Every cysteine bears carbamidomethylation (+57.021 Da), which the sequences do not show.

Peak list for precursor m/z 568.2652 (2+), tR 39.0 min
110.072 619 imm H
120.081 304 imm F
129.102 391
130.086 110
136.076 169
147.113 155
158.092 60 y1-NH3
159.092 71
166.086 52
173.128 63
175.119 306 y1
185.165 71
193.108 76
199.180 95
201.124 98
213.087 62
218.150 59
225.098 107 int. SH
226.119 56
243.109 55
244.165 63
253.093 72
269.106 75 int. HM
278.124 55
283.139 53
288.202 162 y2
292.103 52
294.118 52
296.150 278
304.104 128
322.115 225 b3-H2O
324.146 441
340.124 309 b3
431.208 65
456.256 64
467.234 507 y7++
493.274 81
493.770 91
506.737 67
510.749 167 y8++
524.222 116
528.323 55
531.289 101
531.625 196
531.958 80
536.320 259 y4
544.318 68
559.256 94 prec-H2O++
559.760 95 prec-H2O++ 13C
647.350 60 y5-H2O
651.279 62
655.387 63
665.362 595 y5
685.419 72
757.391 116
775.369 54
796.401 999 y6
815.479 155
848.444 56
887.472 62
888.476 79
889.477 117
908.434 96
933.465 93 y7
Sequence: DSHMETFLR
Estimated confidence: confident
Modified residues: none
Bond coverage: 7 of 8
Taxon: Homo sapiens
Observed mass: 1134.516 Da

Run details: The sample under study is from Homo sapiens. Precursors were fragmented using HCD.